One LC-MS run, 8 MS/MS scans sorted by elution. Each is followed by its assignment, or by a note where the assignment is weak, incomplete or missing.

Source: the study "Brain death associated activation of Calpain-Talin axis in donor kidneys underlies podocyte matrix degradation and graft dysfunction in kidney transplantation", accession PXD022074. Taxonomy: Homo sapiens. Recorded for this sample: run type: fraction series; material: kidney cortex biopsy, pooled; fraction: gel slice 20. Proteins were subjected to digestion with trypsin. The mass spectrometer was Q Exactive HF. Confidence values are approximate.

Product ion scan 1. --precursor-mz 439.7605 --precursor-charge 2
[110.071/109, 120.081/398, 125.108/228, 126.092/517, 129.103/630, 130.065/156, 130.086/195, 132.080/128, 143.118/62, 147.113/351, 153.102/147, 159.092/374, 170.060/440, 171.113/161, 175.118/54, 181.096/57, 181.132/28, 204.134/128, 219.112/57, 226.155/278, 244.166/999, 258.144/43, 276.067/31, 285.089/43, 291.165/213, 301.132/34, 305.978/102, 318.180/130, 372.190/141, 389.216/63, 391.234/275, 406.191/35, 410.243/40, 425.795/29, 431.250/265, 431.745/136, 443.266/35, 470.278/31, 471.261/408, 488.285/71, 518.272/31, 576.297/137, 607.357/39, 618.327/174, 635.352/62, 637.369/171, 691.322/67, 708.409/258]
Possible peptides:
* [+42.0106]-KAFVFPK | probable
Cleavages seen: 6 of 6
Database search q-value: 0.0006
Protein match: C-reactive protein (CRP, P02741)
Labelled peaks: [(120.081, "imm(F)"), (129.103, "y1-H2O"), (130.086, "y1-NH3"), (143.118, "a1"), (147.113, "y1"), (171.113, "b1"), (219.112, "AF internal"), (226.155, "y2-H2O"), (244.166, "y2"), (318.180, "b5^2"), (372.190, "b3-NH3"), (389.216, "b3"), (391.234, "y3"), (431.250, "prec-NH3^2"), (470.278, "b4-H2O"), (471.261, "b4-NH3"), (488.285, "b4"), (607.357, "a5"), (618.327, "b5-NH3"), (635.352, "b5"), (637.369, "y5"), (708.409, "y6")]

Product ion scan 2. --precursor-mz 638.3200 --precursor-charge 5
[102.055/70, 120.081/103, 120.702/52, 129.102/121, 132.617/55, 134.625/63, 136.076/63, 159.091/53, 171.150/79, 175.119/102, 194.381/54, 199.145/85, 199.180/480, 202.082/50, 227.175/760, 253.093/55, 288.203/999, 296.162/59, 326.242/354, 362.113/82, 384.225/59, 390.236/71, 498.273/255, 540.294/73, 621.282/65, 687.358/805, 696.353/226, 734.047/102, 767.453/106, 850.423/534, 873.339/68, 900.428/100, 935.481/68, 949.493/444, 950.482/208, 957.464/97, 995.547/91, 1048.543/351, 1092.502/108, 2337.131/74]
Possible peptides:
* NSC[+57.0215]PPTSELLGTSDRLFWEPMKVHDIR isolated at M+2 | probable
Cleavages seen: 10 of 26
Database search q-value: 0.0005
Protein match: Glutathione peroxidase 3 (GPX3, P22352)
Labelled peaks: [(102.055, "imm(E)"), (120.081, "imm(F)"), (159.091, "imm(W)"), (175.119, "y1"), (202.082, "b2"), (288.203, "y2"), (296.162, "PPT internal"), (362.113, "b3"), (384.225, "y6^2"), (498.273, "y8^2"), (540.294, "y4"), (696.353, "y17^3"), (734.047, "y18^3"), (767.453, "y6"), (873.339, "b8"), (995.547, "y8")]

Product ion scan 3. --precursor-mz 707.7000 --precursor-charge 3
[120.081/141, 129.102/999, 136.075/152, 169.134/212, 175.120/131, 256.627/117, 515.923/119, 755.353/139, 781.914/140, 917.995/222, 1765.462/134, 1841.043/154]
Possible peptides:
* KKLEYTIC[+57.0215]ETEPEQPVR isolated at M+1 | possible
Labelled peaks: [(129.102, "b2^2"), (136.075, "imm(Y)"), (175.120, "y1")]

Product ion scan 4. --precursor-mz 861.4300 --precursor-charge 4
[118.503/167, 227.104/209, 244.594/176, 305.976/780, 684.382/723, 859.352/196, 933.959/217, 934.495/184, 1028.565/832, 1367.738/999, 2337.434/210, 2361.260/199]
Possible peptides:
* TPHC[+57.0215]FLTDQGAAQFAAAMGVPEIPGEKLVTER isolated at M+1 | possible
Labelled peaks: [(227.104, "PE internal"), (684.382, "y12^2"), (934.495, "y18^2"), (1028.565, "y9"), (1367.738, "y12")]

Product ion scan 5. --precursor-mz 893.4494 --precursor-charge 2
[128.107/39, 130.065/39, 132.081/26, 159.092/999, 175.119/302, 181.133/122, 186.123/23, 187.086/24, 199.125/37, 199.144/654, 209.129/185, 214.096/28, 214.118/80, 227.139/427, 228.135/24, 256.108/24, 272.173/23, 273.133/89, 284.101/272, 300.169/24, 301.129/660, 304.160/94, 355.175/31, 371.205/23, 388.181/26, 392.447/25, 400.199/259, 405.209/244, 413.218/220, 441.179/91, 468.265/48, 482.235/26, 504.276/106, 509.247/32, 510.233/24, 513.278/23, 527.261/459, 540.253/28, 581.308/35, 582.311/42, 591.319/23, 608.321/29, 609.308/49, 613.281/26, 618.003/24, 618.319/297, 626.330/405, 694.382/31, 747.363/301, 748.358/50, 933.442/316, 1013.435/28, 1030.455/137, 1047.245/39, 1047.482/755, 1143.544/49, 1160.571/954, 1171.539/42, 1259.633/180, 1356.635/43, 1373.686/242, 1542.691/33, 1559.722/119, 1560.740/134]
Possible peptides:
* [+42.0106]-AIWNVINWENVTER | likely
Labelled peaks: [(159.092, "imm(W)"), (175.119, "y1"), (186.123, "NV-CO internal"), (199.144, "a2"), (209.129, "b2-H2O"), (214.118, "NV internal"), (227.139, "b2"), (228.135, "IN internal"), (272.173, "IW-CO internal"), (273.133, "WN-CO internal"), (300.169, "IW internal"), (301.129, "WN internal"), (304.160, "y2"), (388.181, "y3-NH3"), (400.199, "WNV internal"), (405.209, "y3"), (413.218, "b3"), (504.276, "y4"), (509.247, "b4-H2O"), (510.233, "b4-NH3"), (513.278, "IWNV internal"), (527.261, "b4"), (608.321, "b5-H2O"), (609.308, "b5-NH3"), (618.319, "y5"), (626.330, "b5"), (747.363, "y6"), (933.442, "y7"), (1030.455, "y8-NH3"), (1047.482, "y8"), (1143.544, "y9-NH3"), (1160.571, "y9"), (1259.633, "y10"), (1373.686, "y11")]

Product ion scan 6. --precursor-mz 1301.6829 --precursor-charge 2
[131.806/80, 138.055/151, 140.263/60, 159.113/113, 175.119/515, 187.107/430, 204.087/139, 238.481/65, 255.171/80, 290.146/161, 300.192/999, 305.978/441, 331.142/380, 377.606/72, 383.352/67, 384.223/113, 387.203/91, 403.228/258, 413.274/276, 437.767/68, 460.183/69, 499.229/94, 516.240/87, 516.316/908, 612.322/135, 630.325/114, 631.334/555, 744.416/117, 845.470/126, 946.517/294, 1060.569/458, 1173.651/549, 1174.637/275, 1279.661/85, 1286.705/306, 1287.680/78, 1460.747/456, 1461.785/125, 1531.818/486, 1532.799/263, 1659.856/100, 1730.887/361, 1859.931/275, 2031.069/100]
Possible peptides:
* SVLLC[+57.0215]GIEAQAC[+71.0371]ILNTTLDLLDR | likely
Labelled peaks: [(159.113, "a2"), (175.119, "y1"), (187.107, "b2"), (290.146, "y2"), (300.192, "b3"), (331.142, "LC[+57.0215]G internal"), (387.203, "LLC[+57.0215] internal"), (403.228, "y3"), (413.274, "b4"), (460.183, "C[+57.0215]GIE internal"), (516.316, "y4"), (612.322, "b6-H2O"), (630.325, "b6"), (631.334, "y5"), (744.416, "y6"), (845.470, "y7"), (946.517, "y8"), (1060.569, "y9"), (1173.651, "y10"), (1531.818, "y13"), (1659.856, "y14"), (1730.887, "y15"), (1859.931, "y16")]

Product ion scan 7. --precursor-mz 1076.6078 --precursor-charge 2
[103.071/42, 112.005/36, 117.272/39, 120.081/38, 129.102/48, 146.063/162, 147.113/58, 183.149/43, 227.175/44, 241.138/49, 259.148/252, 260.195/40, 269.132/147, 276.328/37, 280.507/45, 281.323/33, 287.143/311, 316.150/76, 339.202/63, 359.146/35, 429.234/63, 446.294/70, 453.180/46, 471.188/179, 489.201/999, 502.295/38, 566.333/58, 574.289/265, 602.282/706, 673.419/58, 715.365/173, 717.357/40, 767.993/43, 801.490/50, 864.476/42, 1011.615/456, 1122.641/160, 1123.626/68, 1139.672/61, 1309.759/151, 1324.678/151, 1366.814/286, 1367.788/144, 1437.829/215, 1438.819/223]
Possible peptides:
* [+26.0157]-M[+15.9949]ISDLIAGGIQPLQNLSVLK | probable
Cleavages seen: 13 of 19
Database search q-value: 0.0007
Protein match: Maleylacetoacetate isomerase (GSTZ1, O43708)
Labelled peaks: [(129.102, "y1-H2O"), (146.063, "a1"), (147.113, "y1"), (227.175, "LI internal"), (259.148, "a2"), (260.195, "y2"), (269.132, "b2-H2O"), (287.143, "b2"), (316.150, "ISD internal"), (339.202, "IQP internal"), (429.234, "ISDL internal"), (446.294, "y4"), (471.188, "b4-H2O"), (489.201, "b4"), (574.289, "a5"), (602.282, "b5"), (673.419, "y6"), (715.365, "b6"), (801.490, "y7"), (1011.615, "y9"), (1122.641, "y10-NH3"), (1139.672, "y10"), (1309.759, "y12"), (1366.814, "y13"), (1437.829, "y14")]

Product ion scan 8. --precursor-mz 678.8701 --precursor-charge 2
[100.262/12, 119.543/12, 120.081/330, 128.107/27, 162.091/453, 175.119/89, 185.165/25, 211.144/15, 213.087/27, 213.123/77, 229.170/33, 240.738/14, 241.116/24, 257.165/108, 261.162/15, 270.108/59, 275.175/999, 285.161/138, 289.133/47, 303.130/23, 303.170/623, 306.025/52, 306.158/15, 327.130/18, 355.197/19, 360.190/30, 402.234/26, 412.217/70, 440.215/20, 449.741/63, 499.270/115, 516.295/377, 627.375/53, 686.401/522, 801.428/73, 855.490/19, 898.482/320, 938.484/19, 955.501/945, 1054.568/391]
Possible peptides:
* [+42.0106]-FLVGPDGIPIMR | likely
Labelled peaks: [(120.081, "imm(F)"), (162.091, "a1"), (175.119, "y1"), (211.144, "IP internal"), (213.087, "PD internal"), (270.108, "GPD internal"), (275.175, "a2"), (285.161, "b2-H2O"), (289.133, "y2-NH3"), (303.170, "b2"), (306.158, "y2"), (327.130, "GPDG internal"), (402.234, "b3"), (449.741, "y8^2"), (499.270, "y4-NH3"), (516.295, "y4"), (686.401, "y6"), (801.428, "y7"), (898.482, "y8"), (955.501, "y9"), (1054.568, "y10")]